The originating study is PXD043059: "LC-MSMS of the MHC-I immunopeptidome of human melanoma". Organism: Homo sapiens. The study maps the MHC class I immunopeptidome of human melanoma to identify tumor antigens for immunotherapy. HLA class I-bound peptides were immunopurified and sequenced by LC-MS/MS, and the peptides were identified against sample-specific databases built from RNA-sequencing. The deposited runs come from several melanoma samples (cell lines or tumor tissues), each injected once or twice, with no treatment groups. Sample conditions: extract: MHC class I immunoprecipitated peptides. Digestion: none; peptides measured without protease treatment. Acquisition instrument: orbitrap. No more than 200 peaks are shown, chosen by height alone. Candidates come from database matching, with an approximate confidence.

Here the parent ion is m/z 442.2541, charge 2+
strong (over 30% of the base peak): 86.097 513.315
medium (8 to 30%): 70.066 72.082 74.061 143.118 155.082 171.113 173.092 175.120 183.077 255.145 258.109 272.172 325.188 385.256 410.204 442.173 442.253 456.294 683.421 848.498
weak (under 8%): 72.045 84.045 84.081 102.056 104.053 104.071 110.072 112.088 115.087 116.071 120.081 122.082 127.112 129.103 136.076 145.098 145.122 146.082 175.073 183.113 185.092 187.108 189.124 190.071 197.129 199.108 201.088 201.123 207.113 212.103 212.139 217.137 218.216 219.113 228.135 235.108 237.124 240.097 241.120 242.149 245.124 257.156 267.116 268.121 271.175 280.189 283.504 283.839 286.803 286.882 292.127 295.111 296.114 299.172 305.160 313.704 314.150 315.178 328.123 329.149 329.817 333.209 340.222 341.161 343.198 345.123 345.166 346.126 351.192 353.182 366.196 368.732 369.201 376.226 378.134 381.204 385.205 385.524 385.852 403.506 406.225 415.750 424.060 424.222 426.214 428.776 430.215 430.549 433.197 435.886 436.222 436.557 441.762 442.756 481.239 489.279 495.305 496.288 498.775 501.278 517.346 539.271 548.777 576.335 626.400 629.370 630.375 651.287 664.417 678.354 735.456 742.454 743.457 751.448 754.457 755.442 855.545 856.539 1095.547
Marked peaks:
- 175.12: y_1+ +R
- 272.17: y_2+ +P
- 385.26: y_3+ +L
- 456.29: y_4+ +A
- 513.32: y_5+ +G
- 626.40: y_6+ +L
- 313.70: y_6++
- 683.42: y_7+ +G
- 754.46: y_8+ +A
- 201.09: b_2+ +EA
- 258.11: b_3+ +G
- 255.15: y_2-NH3+
- 496.29: y_5-NH3+
- 183.08: b_2-H2O+
- 240.10: b_3-H2O+
- 353.18: b_4-H2O+
- 410.20: b_5-H2O+
- 481.24: b_6-H2O+
- 102.06: a_1+
- 173.09: a_2+
- 442.25: precursor++
- 143.12: internal GL-CO
- 171.11: internal GL
- 228.14: internal GLG
- 242.15: internal AGL
- 299.17: internal AGLG
- 70.07: immonium P
- 84.05: immonium E-H2O
- 86.10: immonium L/I
- 112.09: immonium R-NH3
- 442.76: precursor++ 13C
Proposed sequence: EAGLGALPR
Estimated confidence: very high
Mods: none | Elemental formula: C38H66N12O12 | Calculated monoisotopic mass: 882.4923 Da | Backbone bonds with an ion: 8 of 8 | Protein: Peroxisomal membrane protein 2 (PXMP2, Q9NR77) | Stretches of unproven order: none